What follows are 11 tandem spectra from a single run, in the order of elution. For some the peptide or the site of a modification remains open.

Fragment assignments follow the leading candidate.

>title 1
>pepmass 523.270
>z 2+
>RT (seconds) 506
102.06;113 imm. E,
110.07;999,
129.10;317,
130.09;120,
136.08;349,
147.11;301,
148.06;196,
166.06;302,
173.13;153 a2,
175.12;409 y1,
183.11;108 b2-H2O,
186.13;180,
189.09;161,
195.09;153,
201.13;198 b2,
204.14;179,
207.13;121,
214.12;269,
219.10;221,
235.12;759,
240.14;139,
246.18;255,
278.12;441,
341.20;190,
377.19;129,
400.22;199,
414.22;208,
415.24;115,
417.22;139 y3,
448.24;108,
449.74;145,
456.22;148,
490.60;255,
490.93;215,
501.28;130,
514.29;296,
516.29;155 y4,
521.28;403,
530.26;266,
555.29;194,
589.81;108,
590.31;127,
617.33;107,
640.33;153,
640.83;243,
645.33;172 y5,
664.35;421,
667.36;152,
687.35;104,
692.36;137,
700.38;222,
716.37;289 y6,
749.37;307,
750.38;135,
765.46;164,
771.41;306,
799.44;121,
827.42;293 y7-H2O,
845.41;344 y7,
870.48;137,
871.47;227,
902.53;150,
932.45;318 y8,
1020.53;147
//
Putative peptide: LSEAEVQNR - 0.99

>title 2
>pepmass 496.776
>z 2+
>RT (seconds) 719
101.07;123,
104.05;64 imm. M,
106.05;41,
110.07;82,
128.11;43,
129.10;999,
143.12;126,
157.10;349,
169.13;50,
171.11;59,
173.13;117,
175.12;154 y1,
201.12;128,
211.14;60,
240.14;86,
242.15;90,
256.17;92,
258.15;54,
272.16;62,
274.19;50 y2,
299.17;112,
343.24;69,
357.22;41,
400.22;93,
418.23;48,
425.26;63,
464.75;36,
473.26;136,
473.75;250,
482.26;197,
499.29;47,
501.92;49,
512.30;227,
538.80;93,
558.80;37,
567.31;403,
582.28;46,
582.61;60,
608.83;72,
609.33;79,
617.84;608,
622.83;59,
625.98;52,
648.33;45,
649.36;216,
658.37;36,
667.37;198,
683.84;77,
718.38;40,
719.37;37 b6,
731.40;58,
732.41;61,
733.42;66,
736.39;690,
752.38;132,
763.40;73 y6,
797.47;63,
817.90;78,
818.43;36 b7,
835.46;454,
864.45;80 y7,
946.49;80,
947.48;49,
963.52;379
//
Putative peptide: KTMINMVR - 0.90
Apparently also in the isolation window: GVVTGIQVSHSHIR (3+), giving 157.10 b2, 256.17 b3, 357.22 b4, 425.26 y3, 512.30 y4, 649.36 y5, 736.39 y6, 835.46 y7, 963.52 y8

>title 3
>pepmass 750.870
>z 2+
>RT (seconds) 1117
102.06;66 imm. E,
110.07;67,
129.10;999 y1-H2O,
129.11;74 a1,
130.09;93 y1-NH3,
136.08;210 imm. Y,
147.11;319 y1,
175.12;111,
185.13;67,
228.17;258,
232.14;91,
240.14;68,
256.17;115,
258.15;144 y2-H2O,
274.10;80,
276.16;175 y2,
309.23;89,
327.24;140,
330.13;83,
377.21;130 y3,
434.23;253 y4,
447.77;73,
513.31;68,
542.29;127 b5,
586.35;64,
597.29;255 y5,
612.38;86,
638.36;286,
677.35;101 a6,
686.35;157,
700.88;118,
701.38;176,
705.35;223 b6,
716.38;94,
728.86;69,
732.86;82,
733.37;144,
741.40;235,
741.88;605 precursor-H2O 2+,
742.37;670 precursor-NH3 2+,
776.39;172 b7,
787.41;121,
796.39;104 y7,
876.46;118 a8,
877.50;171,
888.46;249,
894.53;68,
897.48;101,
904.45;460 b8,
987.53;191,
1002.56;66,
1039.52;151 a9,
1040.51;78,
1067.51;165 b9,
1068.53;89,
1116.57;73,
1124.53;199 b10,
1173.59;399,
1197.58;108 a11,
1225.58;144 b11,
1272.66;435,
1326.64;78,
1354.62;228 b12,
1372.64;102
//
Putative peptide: RGAAWYAQYGTEK - 0.99
Apparently also in the isolation window: VKVGEVTAALNGEGR (2+), giving 175.12 y1, 228.17 b2, 232.14 y2, 327.24 b3, 612.38 b6, 716.38 y7, 787.41 y8, 888.46 y9, 987.53 y10, 1116.57 y11, 1173.59 y12, 1272.66 y13

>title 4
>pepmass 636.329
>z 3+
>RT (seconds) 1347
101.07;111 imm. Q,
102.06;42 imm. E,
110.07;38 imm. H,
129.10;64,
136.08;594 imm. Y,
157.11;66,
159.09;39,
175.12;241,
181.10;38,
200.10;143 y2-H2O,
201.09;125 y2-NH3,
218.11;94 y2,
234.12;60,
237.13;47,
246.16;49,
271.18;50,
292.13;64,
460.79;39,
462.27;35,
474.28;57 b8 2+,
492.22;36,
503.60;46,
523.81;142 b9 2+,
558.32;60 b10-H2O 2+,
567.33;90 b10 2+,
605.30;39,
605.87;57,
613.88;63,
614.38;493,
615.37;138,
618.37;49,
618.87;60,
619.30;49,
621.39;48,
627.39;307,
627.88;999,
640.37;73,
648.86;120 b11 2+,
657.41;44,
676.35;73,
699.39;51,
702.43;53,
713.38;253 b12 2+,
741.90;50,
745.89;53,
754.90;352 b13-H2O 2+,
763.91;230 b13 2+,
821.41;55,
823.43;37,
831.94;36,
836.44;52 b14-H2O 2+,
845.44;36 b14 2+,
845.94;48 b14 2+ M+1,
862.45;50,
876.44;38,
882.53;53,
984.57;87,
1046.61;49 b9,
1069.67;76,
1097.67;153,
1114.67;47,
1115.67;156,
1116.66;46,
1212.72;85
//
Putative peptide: DRKPLSHLVSYETYQA - 0.90

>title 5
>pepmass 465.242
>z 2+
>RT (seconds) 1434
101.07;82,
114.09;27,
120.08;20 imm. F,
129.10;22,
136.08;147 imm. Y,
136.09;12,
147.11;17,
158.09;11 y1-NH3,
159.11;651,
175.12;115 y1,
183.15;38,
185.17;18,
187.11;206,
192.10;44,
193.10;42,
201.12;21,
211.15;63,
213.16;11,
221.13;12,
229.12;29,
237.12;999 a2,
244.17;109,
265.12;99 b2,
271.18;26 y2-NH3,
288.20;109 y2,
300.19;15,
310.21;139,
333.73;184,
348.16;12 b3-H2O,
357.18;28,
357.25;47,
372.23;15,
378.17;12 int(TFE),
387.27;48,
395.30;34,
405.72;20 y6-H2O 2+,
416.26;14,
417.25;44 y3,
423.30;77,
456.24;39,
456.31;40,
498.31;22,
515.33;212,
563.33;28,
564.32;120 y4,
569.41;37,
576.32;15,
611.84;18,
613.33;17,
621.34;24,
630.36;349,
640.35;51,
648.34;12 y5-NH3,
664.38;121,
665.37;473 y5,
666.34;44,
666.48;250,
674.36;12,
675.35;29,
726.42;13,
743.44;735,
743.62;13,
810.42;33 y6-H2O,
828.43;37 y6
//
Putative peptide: TYTFELR - 0.99
Apparently also in the isolation window: SVLDQVIR (2+), giving 187.11 b2, 300.19 b3, 387.27 y3, 515.33 y4, 630.36 y5, 743.44 y6

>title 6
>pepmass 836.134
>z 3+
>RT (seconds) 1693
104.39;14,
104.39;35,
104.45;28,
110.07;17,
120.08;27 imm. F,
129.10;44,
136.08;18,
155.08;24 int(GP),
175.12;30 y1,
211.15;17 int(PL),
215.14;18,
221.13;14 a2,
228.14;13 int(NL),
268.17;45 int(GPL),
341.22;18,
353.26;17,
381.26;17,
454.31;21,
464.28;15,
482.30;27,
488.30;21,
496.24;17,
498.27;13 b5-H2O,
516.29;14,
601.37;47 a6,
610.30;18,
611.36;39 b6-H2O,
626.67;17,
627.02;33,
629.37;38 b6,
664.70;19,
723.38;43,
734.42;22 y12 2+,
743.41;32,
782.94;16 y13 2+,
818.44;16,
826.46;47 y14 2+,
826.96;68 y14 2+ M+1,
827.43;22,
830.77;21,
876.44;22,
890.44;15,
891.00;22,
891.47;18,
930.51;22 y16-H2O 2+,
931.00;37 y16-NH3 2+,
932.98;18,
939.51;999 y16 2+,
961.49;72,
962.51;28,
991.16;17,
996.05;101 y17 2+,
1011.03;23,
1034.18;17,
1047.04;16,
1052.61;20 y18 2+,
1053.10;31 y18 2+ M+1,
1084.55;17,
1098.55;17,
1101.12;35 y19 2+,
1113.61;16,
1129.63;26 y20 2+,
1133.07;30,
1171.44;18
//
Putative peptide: FTGPLLPESPENLPAREELKLR - 0.90

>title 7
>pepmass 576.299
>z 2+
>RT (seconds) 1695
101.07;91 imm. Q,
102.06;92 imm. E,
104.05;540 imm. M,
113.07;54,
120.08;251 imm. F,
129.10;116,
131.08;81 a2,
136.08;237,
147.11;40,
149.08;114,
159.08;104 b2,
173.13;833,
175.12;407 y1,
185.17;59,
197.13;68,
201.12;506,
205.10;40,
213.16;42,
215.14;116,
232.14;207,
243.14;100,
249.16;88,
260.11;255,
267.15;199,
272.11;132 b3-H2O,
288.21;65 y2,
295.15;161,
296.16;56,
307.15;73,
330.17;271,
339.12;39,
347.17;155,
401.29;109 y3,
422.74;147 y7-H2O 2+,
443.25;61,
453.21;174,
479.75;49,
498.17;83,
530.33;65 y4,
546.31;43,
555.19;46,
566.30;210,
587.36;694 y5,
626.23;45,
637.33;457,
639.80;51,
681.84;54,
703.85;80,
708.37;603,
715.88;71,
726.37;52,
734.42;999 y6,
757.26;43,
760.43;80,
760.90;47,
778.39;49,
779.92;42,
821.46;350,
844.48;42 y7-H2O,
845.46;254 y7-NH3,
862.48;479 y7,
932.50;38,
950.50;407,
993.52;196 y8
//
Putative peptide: GTMQFGEILR - 0.99
Apparently also in the isolation window: SLELAAIYDR (2+), giving 201.12 b2, 330.17 b3, 443.25 b4, 453.21 y3, 566.30 y4, 637.33 y5, 708.37 y6, 821.46 y7, 950.50 y8

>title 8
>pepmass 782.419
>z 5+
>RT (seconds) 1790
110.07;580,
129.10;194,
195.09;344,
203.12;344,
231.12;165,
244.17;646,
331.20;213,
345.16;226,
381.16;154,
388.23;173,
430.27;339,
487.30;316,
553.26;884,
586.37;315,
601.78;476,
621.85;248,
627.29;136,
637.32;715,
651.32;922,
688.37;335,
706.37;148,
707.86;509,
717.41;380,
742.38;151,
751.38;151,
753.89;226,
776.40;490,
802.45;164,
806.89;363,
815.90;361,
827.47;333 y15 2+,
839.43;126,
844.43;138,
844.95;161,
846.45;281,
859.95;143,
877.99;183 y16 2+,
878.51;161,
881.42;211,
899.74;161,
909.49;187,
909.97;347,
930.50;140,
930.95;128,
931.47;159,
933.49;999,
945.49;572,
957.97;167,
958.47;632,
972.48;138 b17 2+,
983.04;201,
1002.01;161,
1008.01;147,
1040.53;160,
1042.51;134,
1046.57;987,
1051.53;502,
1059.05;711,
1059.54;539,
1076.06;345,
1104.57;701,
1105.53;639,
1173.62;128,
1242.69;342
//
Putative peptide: YGYGLDKIKEENYPATTPITPTVLKADQATLNNIR - 0.60
Apparently also in the isolation window: MVNIAMHGHNPVLSEMVVAAAR (3+), giving 231.12 b2, 345.16 b3, 388.23 y4, 487.30 y5, 586.37 y6, 717.41 y7, 846.45 y8, 1046.57 y10, 1242.69 y12

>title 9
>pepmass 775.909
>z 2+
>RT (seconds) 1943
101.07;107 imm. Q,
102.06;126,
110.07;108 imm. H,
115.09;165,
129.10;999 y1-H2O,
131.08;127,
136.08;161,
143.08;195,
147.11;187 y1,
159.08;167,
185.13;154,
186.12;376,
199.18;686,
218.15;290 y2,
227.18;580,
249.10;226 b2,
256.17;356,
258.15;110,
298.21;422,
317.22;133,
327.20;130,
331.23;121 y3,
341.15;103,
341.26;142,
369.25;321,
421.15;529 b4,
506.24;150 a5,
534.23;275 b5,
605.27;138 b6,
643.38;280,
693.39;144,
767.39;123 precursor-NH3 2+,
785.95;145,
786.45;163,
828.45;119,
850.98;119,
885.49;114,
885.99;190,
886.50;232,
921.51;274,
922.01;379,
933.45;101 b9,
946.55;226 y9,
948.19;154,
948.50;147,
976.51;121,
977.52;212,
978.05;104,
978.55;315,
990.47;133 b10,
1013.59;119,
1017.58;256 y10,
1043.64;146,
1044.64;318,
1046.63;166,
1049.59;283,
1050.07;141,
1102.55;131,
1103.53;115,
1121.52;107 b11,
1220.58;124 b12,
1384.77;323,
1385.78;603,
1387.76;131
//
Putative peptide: (pyro)-QHGDLATNLGMVLAK - 0.99

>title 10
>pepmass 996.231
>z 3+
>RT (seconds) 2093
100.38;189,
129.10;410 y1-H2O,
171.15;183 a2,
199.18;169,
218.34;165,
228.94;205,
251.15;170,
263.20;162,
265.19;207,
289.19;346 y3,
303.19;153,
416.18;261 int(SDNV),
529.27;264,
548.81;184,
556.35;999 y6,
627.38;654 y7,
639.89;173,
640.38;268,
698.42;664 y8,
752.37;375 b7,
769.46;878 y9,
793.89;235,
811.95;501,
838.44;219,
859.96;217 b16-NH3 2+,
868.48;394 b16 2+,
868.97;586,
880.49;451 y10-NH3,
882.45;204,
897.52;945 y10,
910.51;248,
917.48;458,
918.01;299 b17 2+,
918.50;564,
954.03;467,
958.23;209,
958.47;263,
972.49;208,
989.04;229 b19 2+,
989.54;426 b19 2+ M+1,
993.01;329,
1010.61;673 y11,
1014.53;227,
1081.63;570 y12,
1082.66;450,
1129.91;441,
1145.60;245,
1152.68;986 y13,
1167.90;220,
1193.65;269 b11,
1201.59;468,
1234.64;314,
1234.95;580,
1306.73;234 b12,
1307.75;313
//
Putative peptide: VVADHTEKSLLLLSDNVAALQAAAPAVAAK - 0.90

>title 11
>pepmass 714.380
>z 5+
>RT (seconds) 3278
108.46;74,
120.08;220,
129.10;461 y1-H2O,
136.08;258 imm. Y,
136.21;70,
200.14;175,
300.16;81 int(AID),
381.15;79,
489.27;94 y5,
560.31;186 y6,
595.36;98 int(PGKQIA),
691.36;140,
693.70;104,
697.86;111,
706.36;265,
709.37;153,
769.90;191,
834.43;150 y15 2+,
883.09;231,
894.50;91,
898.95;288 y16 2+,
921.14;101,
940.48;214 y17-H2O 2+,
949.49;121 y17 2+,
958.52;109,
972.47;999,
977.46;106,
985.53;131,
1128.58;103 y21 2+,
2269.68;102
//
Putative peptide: AGYEPGKQIALAIDTAATELYRDGIYNLAGEGVK - 0.60

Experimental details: This one is from Acididesulfobacillus acetoxydans. Sample conditions: strain: DSM 29876; material: cells; medium: anoxic basal medium with glycerol and yeast extract; time: mid-exponential phase; treatment: nitrate as electron acceptor (20 mM nitrate). The proteins had been digested by trypsin. Acquisition details: instrument Orbitrap Exploris 480, fragmentation HCD.